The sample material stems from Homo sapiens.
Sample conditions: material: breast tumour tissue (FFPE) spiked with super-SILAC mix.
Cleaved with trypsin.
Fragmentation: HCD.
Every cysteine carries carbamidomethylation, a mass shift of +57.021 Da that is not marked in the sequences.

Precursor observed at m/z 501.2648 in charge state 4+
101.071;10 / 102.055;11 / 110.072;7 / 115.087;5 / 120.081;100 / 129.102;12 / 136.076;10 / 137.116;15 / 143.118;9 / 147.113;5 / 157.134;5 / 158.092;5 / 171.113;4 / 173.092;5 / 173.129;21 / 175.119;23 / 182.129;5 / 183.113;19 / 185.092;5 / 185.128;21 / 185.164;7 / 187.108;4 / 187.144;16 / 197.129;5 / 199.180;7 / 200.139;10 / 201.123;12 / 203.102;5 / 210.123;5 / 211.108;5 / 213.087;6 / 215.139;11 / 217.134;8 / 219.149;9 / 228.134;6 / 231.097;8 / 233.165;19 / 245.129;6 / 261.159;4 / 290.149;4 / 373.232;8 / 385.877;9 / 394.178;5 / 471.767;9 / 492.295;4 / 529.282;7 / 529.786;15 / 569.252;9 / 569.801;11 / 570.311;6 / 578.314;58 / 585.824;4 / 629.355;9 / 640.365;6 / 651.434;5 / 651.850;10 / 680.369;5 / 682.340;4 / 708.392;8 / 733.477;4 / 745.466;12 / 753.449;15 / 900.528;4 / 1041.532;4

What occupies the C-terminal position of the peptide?
Residue: arginine (R).

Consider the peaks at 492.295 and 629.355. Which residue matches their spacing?
A gap of 137.060 fits histidine (H), residue mass 137.059.

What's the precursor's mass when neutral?
2001.030 Da, which is the difference m/z − 1.00728 multiplied by 4.

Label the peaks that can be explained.
175.119 y1 | 492.295 y4 | 629.355 y5 | 529.786 y8++ | 578.314 y9++ | 385.877 y9+++ | 651.850 y10++ | 708.392 y11++ | 228.134 b2 | 158.092 y1-NH3 | 1041.532 y8-NH3 | 569.801 y9-NH3++ | 210.123 b2-H2O | 211.108 b2-NH3 | 569.252 b5-H2O | 682.340 b6-H2O | 101.071 a1 | 200.139 a2 | 143.118 int GL-CO | 171.113 int GL | 203.102 int ET-CO | 213.087 int ET-H2O | 217.134 int FP-CO | 231.097 int ET | 233.165 int LF-CO | 245.129 int FP | 261.159 int LF | 102.055 E immonium | 110.072 H immonium | 120.081 F immonium

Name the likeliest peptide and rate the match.
QVETELFPCLRHFGLR
P(correct): 99%
Competing matches: none found

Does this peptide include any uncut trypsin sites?
Uncut after R11; total 1.

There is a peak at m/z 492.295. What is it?
m/z 492.295, ion y4, the last 4 residues (FGLR), charge 1+.

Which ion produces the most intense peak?
mz=120.081; ion=F immonium; description=the immonium ion of phenylalanine

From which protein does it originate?
Aflatoxin B1 aldehyde reductase member 2 (AKR7A2, O43488), residues 206 to 221 (not unique: other genes encoding it, 2).